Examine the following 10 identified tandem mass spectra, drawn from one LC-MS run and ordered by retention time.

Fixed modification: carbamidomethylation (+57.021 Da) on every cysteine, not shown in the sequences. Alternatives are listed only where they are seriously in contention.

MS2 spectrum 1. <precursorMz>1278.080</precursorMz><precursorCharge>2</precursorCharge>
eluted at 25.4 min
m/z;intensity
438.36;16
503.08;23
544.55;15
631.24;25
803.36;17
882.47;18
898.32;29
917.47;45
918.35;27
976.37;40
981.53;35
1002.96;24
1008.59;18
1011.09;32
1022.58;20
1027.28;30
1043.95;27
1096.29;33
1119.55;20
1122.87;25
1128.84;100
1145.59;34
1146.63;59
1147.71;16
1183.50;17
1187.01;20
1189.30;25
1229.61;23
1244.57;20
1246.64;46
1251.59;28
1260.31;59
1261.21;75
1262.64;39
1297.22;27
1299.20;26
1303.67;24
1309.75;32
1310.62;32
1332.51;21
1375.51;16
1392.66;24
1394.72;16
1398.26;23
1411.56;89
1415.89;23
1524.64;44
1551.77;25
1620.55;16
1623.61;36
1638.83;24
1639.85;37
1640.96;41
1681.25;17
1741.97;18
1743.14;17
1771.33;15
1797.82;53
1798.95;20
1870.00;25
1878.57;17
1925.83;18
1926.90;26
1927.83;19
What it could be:
1. ALDSNEGAGTTQTYNDGGSGDGNIIK, probability 0.90
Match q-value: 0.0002 | Residues the ladder does not order: A1-D3, S4-E6, G7-A8, G9-T10, T11-Q12, N15-D16, S19-D21, G22-K26
Identified fragments: 544.55 [y5] | 803.36 [y8] | 917.47 [y10] | 918.35 [y10 iso1] | 1119.55 [y23-H2O²⁺] | 1128.84 [y23²⁺] | 1145.59 [b12] | 1146.63 [y12] | 1147.71 [y12 iso1] | 1229.61 [b13-NH3] | 1246.64 [b13] | 1309.75 [y13] | 1310.62 [y13 iso1] | 1392.66 [b14-NH3] | 1638.83 [b16] | 1639.85 [y16] | 1640.96 [y16 iso1] | 1797.82 [y18] | 1798.95 [y18 iso1] | 1925.83 [y20] | 1926.90 [y20 iso1]

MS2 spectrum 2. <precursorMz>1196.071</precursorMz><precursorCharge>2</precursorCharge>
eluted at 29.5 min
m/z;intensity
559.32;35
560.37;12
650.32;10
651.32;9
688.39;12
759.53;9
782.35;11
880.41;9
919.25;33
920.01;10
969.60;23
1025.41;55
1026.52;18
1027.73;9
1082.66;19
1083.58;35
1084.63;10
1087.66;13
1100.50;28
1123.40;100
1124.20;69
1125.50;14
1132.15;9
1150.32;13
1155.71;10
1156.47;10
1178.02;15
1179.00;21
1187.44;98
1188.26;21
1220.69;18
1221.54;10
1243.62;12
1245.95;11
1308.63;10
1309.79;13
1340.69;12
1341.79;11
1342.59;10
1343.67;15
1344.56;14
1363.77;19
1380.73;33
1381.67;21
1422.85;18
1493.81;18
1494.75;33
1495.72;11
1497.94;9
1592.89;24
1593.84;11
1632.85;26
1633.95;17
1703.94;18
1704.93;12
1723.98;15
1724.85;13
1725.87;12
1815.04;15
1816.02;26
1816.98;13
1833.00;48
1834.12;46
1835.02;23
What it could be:
1. EVNPDIMVICHGGPIAEPEDAK, probability 0.99
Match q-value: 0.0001 | Residues the ladder does not order: E1-N3, P4-D5, P14-I15, P18-D20
Identified fragments: 559.32 [y5] | 560.37 [y5 iso1] | 650.32 [b6-H2O] | 688.39 [y6] | 759.53 [y7] | 782.35 [b7-NH3] | 919.25 [y17²⁺] | 969.60 [y9] | 1025.41 [y19²⁺] | 1083.58 [y11] | 1084.63 [y11 iso1] | 1087.66 [b20²⁺] | 1123.40 [b21²⁺] | 1187.44 [parent-H2O²⁺] | 1220.69 [y12] | 1221.54 [y12 iso1] | 1308.63 [b11] | 1380.73 [y13] | 1381.67 [y13 iso1] | 1422.85 [b13] | 1493.81 [y14] | 1592.89 [y15] | 1593.84 [y15 iso1] | 1632.85 [b15] | 1633.95 [b15 iso1] | 1703.94 [b16] | 1704.93 [b16 iso1] | 1723.98 [y16] | 1724.85 [y16 iso1] | 1815.04 [b17-H2O] | 1816.02 [b17-NH3] | 1816.98 [b17-NH3 iso1] | 1833.00 [b17] | 1834.12 [b17 iso1]

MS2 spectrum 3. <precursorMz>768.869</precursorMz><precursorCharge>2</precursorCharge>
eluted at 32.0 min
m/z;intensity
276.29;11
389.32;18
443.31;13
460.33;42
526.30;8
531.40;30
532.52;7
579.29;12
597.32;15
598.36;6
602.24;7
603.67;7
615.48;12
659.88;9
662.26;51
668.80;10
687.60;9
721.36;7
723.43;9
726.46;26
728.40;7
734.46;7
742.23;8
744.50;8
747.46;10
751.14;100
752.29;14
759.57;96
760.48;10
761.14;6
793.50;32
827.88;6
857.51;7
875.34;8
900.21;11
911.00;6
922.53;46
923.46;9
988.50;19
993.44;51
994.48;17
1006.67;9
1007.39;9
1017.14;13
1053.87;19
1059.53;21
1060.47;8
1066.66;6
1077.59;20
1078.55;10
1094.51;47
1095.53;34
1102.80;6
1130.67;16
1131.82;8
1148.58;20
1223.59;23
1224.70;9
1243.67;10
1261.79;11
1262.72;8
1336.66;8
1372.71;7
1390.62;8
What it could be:
1. EALETAEMMAAIEK, probability 0.99
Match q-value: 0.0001 | Residues the ladder does not order: E1-A2
Identified fragments: 276.29 [y2] | 389.32 [y3] | 443.31 [b4] | 460.33 [y4] | 526.30 [b5-H2O] | 531.40 [y5] | 532.52 [y5 iso1] | 597.32 [b6-H2O] | 615.48 [b6] | 659.88 [y12-H2O²⁺] | 662.26 [y6] | 668.80 [y12²⁺] | 726.46 [b7-H2O] | 744.50 [b7] | 759.57 [parent-H2O²⁺] | 793.50 [y7] | 857.51 [b8-H2O] | 875.34 [b8] | 922.53 [y8] | 923.46 [y8 iso1] | 988.50 [b9-H2O] | 993.44 [y9] | 994.48 [y9 iso1] | 1059.53 [b10-H2O] | 1060.47 [b10-H2O iso1] | 1077.59 [b10 or y10-NH3] | 1094.51 [y10] | 1095.53 [y10 iso1] | 1148.58 [b11] | 1223.59 [y11] | 1224.70 [y11 iso1] | 1243.67 [b12-H2O] | 1261.79 [b12] | 1262.72 [b12 iso1] | 1336.66 [y12] | 1372.71 [b13-H2O] | 1390.62 [b13]

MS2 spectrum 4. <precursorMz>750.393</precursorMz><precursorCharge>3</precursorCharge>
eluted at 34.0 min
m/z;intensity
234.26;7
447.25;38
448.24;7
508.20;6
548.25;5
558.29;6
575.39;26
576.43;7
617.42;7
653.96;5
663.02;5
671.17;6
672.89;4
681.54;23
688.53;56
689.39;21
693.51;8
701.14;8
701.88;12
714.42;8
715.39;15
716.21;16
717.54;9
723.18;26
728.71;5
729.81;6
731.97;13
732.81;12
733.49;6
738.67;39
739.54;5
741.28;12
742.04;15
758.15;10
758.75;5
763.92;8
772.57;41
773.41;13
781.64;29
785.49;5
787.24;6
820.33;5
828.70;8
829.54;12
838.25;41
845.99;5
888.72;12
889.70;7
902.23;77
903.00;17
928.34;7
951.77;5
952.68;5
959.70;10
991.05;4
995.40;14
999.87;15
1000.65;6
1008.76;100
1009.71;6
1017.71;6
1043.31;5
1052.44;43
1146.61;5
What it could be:
1. KALGDFIDATAEETVLQNVSK, probability 0.90
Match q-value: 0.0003 | Residues the ladder does not order: K1-A11, N18-V19
Identified fragments: 234.26 [y2] | 447.25 [y4] | 448.24 [y4 iso1] | 558.29 [y5-NH3] | 575.39 [y5] | 576.43 [y5 iso1] | 681.54 [b13²⁺] | 688.53 [y6] | 689.39 [y6 iso1] | 717.54 [a7] | 723.18 [b14-H2O²⁺] | 731.97 [b14²⁺] | 772.57 [b15-H2O²⁺] | 781.64 [b15²⁺] | 838.25 [b16²⁺] | 888.72 [y8] | 889.70 [y8 iso1] | 902.23 [b17²⁺] | 1008.76 [b19²⁺] | 1017.71 [y9] | 1052.44 [b20²⁺] | 1146.61 [y10]

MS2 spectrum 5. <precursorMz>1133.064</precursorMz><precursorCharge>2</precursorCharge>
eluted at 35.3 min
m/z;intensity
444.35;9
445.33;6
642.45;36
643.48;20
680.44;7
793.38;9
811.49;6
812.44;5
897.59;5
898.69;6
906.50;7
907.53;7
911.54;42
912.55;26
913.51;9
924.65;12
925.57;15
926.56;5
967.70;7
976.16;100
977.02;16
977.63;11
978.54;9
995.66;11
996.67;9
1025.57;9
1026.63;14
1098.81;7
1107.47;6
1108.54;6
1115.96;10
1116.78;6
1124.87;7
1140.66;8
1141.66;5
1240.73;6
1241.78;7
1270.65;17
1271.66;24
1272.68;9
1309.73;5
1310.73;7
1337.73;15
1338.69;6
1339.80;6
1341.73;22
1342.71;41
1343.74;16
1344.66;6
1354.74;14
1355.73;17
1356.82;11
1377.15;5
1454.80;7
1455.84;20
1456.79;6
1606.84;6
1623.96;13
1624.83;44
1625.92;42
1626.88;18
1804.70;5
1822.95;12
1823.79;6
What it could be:
1. EWPEVGLIAMNNPGDPTPSLK, probability 0.90
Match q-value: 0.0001 | Residues the ladder does not order: E1-V5, G6-L7, M10-N11, P13-D15, P16-T17, P18-K21
Identified fragments: 444.35 [y4] | 642.45 [y6] | 643.48 [y6 iso1] | 680.44 [b6-H2O] | 793.38 [b7-H2O] | 811.49 [b7] | 906.50 [b8-H2O] | 907.53 [b8-NH3] | 911.54 [y9] | 912.55 [y9 iso1] | 924.65 [b8] | 967.70 [a9] | 977.63 [b9-H2O] | 995.66 [b9] | 996.67 [b9 iso1] | 1025.57 [y10] | 1108.54 [b10-H2O] | 1240.73 [b11] | 1270.65 [y12] | 1337.73 [b12-NH3] | 1338.69 [b12-NH3 iso1] | 1341.73 [y13] | 1354.74 [b12] | 1454.80 [y14] | 1623.96 [b15] | 1624.83 [y16] | 1625.92 [y16 iso1]

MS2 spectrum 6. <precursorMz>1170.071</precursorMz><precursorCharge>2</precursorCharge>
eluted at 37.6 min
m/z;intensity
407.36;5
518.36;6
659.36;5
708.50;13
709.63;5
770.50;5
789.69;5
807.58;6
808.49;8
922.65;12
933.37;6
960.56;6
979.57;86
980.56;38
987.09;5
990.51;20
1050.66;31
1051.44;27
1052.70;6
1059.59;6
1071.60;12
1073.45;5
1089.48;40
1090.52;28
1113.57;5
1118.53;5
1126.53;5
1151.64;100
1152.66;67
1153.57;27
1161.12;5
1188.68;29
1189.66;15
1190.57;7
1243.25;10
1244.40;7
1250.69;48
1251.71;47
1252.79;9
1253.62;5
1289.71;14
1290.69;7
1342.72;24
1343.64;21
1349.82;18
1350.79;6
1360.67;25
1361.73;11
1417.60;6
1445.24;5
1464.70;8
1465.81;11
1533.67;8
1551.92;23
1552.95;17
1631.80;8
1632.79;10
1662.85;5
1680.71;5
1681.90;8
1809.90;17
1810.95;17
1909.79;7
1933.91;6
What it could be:
1. MGLEVEESDVVTAGDVTAEFLK, probability 0.99
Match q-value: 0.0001 | Residues the ladder does not order: M1-V5, T17-E19, F20-K22
Identified fragments: 407.36 [y3] | 518.36 [y4-H2O] | 659.36 [b6] | 708.50 [y6] | 709.63 [y6 iso1] | 770.50 [b7-H2O] | 807.58 [y7] | 922.65 [y8] | 979.57 [y9] | 980.56 [y9 iso1] | 990.51 [b9] | 1050.66 [y10] | 1071.60 [b10-H2O] | 1089.48 [b10] | 1090.52 [b10 iso1] | 1151.64 [y11] | 1152.66 [y11 iso1] | 1161.12 [parent-H2O²⁺] | 1188.68 [b11] | 1189.66 [b11 iso1] | 1250.69 [y12] | 1251.71 [y12 iso1] | 1289.71 [b12] | 1290.69 [b12 iso1] | 1342.72 [b13-H2O] | 1343.64 [b13-H2O iso1] | 1349.82 [y13] | 1350.79 [y13 iso1] | 1360.67 [b13] | 1361.73 [b13 iso1] | 1417.60 [b14] | 1464.70 [y14] | 1551.92 [y15] | 1552.95 [y15 iso1] | 1631.80 [b16] | 1632.79 [b16 iso1] | 1662.85 [y16-H2O] | 1809.90 [y17] | 1810.95 [y17 iso1]

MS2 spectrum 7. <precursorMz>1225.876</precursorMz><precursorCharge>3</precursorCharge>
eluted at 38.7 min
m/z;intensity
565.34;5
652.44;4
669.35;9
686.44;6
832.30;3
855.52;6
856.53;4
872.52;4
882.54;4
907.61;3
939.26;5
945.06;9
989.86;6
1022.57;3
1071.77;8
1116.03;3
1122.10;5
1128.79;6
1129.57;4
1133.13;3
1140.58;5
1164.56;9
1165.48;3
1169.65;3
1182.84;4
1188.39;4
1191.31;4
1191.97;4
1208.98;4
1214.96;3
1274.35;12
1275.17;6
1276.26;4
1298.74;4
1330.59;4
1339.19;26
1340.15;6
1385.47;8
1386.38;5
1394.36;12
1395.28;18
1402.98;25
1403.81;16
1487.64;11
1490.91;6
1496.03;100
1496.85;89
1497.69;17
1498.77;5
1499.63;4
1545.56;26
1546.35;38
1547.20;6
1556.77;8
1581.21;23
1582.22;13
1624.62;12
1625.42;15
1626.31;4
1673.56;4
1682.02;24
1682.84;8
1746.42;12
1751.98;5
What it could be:
1. NAENSAVWQECMDYTLTHLDQFDNIDAGYVR, probability 0.99
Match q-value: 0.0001 | Residues the ladder does not order: N1-A2, E3-N4, Q9-E10, C11-M12, D13-T15, T17-Q21, N24-D26, A27-R31
Identified fragments: 565.34 [y5] | 669.35 [b7-NH3] | 686.44 [b7] | 872.52 [b8] | 882.54 [y15²⁺] | 907.61 [y8] | 939.26 [y16²⁺] | 1022.57 [y9] | 1128.79 [y19²⁺] | 1164.56 [y29³⁺] | 1169.65 [y10] | 1274.35 [y21²⁺] | 1402.98 [y23²⁺] | 1496.03 [y24²⁺] | 1545.56 [y25²⁺] | 1581.21 [y26²⁺] | 1624.62 [y27²⁺]

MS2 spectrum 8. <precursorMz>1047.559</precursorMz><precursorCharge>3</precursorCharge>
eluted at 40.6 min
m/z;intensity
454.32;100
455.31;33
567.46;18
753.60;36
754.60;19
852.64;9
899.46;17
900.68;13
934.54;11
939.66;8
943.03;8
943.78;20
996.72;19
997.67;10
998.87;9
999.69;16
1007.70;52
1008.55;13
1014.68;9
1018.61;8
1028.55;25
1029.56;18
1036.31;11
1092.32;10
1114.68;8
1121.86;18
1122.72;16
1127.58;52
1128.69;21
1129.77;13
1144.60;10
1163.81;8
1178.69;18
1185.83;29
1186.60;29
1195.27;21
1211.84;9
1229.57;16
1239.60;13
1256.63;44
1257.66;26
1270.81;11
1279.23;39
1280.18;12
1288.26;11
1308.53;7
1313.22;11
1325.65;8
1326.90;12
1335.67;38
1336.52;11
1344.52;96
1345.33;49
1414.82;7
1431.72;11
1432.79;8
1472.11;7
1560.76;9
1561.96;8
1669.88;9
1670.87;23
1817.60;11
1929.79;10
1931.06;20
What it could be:
1. IETAEEILEVEGDQIFINTGSVSVIPPIK, probability 0.90
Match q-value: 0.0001 | Residues the ladder does not order: I1-L8, G12-I15, F16-I17, N18-T19, S23-V24, P26-K29
Identified fragments: 454.32 [y4] | 455.31 [y4 iso1] | 567.46 [y5] | 753.60 [y7] | 754.60 [y7 iso1] | 852.64 [y8] | 899.46 [b8] | 939.66 [y9] | 943.03 [y18²⁺] | 996.72 [y10] | 997.67 [y10 iso1] | 1007.70 [y19²⁺] | 1028.55 [b9] | 1029.56 [b9 iso1] | 1121.86 [y21²⁺] | 1127.58 [b10] | 1128.69 [b10 iso1] | 1185.83 [b22-H2O²⁺] | 1211.84 [y12] | 1256.63 [b11] | 1257.66 [b11 iso1] | 1335.67 [b25-H2O²⁺] | 1344.52 [b25²⁺] | 1472.11 [y14] | 1669.88 [b15]

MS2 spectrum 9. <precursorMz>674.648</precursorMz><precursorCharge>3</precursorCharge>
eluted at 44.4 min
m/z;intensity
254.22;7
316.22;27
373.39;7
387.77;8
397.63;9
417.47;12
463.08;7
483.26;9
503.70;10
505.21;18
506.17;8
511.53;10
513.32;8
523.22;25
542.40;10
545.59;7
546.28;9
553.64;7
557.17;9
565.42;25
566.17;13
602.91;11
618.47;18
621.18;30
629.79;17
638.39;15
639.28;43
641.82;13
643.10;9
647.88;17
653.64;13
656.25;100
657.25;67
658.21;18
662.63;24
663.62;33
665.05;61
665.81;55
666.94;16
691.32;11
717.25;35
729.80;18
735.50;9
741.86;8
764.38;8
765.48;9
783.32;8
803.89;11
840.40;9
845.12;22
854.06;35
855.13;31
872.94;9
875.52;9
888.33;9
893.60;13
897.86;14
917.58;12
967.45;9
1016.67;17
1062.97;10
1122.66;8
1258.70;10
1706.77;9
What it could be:
1. ELDM(ox)LVDAILESMETPEA, probability 0.90
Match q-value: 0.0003 | Residues the ladder does not order: E1-M4, D7-I9, S12-M13, P16-A18
Identified fragments: 316.22 [y3] | 417.47 [y4] | 505.21 [b4] | 506.17 [b4 iso1] | 546.28 [y5] | 565.42 [b10²⁺] | 618.47 [b5] | 621.18 [b11-H2O²⁺] | 629.79 [b11²⁺] | 717.25 [b6] | 764.38 [y7] | 845.12 [b15-H2O²⁺] | 854.06 [b15²⁺] | 875.52 [a8 or y8-H2O] | 893.60 [y8 or b16-H2O²⁺] | 1016.67 [b9] | 1258.70 [b11] | 1706.77 [b15]

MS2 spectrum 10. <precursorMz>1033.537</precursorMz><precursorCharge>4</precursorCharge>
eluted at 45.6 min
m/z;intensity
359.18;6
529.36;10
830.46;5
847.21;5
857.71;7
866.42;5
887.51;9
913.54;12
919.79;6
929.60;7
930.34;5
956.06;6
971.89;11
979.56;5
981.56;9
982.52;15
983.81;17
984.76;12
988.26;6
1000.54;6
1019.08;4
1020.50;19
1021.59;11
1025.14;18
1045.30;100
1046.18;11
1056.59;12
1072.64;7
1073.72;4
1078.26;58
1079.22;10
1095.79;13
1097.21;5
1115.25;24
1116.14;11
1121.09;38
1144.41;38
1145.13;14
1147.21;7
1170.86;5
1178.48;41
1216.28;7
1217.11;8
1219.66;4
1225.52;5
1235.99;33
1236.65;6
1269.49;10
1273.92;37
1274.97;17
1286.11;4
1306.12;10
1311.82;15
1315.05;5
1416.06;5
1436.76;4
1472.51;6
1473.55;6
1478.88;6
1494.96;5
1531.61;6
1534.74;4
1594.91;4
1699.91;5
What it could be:
1. QAIDGDTAQVGPQIAEHLNIPNISYAEDIKVEGDAVIVK, probability 0.98
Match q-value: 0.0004 | Residues the ladder does not order: Q1-I3, D4-A8, Q9-V10, P12-I14, A15-E16, L18-D28, I29-K30, E32-D34, A35-V36, I37-K39
Identified fragments: 359.18 [y3] | 529.36 [y5] | 830.46 [y8] | 866.42 [b17²⁺] | 913.54 [y25³⁺] | 929.60 [y9] | 981.56 [b10-H2O] | 982.52 [b10-NH3 or y18²⁺] | 1045.30 [y29³⁺] | 1056.59 [b11] | 1078.26 [y30³⁺ or y20-H2O²⁺] | 1121.09 [y31³⁺] | 1170.86 [y11] | 1269.49 [y23²⁺] | 1273.92 [y36³⁺] | 1594.91 [b16]

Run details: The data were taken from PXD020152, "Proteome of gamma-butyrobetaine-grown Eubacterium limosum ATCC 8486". Species of origin: Eubacterium limosum. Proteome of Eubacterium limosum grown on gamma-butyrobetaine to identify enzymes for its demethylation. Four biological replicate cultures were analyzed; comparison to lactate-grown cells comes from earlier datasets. Sample conditions: strain: ATCC 8486; genome: CP019962.1; material: cells; treatment: gamma-butyrobetaine as growth substrate; dose: 50 mM; medium: defined anaerobic low salt medium. Digestion enzyme: trypsin. The instrument was Orbitrap Fusion. Expect fragment mass errors of up to 0.5 m/z.